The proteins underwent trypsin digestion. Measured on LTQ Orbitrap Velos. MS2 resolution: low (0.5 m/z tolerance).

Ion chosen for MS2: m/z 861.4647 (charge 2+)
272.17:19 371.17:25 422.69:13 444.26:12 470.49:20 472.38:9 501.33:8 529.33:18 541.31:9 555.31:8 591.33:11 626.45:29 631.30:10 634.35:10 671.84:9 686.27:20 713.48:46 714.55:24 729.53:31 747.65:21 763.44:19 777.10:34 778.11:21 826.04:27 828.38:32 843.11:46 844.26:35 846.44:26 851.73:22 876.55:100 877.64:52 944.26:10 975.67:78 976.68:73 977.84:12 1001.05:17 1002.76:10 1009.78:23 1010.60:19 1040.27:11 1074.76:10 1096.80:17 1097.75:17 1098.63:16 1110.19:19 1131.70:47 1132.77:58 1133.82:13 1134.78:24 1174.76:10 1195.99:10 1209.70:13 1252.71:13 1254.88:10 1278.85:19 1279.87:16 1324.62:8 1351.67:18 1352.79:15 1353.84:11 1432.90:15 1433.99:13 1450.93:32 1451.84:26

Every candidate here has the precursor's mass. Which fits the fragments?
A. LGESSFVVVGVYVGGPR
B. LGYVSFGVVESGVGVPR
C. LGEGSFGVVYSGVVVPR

Answer: C

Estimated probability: 0.99
Fragment matches: 272.17 y2 or a3, 371.17 y3, 444.26 b5, 470.49 y4, 591.33 b6, 626.45 y6, 713.48 y7, 714.55 y7 M+1, 729.53 b8-18, 828.38 b9-18, 846.44 b9, 876.55 y8, 877.64 y8 M+1, 975.67 y9, 1074.76 y10, 1131.70 y11, 1252.71 b13, 1278.85 y12, 1279.87 y12 M+1, 1351.67 b14, 1352.79 b14 M+1, 1432.90 b15-18, 1433.99 b15-18 M+1, 1450.93 b15, 1451.84 b15 M+1